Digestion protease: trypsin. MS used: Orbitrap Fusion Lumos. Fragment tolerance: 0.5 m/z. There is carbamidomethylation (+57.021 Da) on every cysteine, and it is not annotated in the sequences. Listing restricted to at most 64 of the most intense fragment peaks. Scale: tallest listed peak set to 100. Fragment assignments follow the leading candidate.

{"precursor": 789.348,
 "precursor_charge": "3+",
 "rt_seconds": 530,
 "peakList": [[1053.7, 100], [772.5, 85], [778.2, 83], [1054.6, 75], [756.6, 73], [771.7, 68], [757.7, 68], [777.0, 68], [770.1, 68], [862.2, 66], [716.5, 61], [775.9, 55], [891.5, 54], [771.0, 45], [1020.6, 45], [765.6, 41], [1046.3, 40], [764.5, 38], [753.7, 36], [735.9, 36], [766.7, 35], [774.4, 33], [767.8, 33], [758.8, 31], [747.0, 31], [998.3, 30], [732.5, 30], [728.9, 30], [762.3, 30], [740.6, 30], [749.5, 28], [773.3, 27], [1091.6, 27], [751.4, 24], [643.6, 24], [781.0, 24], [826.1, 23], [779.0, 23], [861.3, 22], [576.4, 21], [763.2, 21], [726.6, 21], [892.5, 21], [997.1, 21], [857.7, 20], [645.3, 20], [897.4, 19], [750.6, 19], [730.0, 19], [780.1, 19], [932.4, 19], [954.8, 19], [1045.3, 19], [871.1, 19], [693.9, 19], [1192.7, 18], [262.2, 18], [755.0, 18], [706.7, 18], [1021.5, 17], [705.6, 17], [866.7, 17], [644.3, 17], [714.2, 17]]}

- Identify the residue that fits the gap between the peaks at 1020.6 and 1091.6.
  The residue matching the gap of 71.0 is alanine (A), residue mass 71.0.

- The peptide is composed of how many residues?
  21 residues long.

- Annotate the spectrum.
  262.2 = y2 +SR, 576.4 = y5 +KGE, 705.6 = y6 +E, 891.5 = y8 +GE, 1020.6 = y9 +E, 1091.6 = y10 +A, 1192.7 = y11 +T, 862.2 = y16^2, 693.9 = y19^3 +QNN, 644.3 = b5, 1045.3 = b9, 714.2 = b6-NH3, 892.5 = y8 isotope, 1021.5 = y9 isotope

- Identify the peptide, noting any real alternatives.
  RMQNNSAENETAEGEEKGESR
Posterior probability: 99%
Next best: none in contention

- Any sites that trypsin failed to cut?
  2, C-terminal to R1 and K17.

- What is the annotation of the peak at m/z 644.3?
  The ion b5 accounts for m/z 644.3: the first 5 residues (RMQNN), charge 1+.

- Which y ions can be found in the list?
  y2, y5, y6, y8, y9, y10, y11, y16 and y19.